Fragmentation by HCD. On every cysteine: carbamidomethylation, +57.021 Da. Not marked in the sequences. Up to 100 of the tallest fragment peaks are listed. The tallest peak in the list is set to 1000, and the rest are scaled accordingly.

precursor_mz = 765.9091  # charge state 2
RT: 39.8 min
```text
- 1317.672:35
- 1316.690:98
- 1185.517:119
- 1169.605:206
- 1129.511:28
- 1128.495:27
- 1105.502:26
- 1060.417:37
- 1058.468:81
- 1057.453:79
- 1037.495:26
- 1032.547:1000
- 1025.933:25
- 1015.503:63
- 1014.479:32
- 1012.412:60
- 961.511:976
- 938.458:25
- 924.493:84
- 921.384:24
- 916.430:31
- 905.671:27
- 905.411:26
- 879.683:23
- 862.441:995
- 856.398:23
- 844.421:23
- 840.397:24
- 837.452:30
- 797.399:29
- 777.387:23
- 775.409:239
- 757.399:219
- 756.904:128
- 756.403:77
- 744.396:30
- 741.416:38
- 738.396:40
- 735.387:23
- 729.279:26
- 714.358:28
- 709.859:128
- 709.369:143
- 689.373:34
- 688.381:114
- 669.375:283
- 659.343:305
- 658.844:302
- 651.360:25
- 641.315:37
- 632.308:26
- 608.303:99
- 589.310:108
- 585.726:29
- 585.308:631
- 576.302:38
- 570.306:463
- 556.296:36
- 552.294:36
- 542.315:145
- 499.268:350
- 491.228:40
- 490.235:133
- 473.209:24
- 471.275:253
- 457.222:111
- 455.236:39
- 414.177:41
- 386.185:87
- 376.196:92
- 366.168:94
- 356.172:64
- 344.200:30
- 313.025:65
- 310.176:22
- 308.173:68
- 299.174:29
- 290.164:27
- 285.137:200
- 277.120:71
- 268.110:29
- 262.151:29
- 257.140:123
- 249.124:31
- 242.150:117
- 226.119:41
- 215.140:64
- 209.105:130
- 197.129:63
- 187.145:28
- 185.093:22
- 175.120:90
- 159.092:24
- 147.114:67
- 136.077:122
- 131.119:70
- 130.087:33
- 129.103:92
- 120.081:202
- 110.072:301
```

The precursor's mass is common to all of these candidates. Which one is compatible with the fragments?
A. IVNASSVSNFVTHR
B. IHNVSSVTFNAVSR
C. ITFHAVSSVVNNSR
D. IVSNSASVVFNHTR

Final answer: C, ITFHAVSSVVNNSR.

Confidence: 99%
Explained peaks:
110.072 imm H
120.081 imm F
175.120 y(1)
187.145 a(2)
197.129 b(2)-H2O
209.105 internal HA
215.140 b(2)
249.124 internal TF
257.140 internal FH-CO
262.151 y(2)
285.137 internal FH
308.173 internal HAV
344.200 b(3)-H2O
356.172 internal FHA
376.196 y(3)
386.185 internal TFH
457.222 internal TFHA
471.275 a(4)
473.209 y(4)-NH3
490.235 y(4)
499.268 b(4)
552.294 b(5)-H2O
570.306 b(5)
576.302 y(11)-H2O(2+)
585.308 y(11)(2+)
589.310 y(5)
651.360 b(6)-H2O
658.844 y(12)(2+)
659.343 y(12)(2+) M+1
669.375 b(6)
688.381 y(6)
709.369 y(13)(2+)
738.396 b(7)-H2O
756.403 b(7)
756.904 prec-H2O(2+)
757.399 prec-NH3(2+)
775.409 y(7)
862.441 y(8)
924.493 b(9)-H2O
961.511 y(9)
1032.547 y(10)
1169.605 y(11)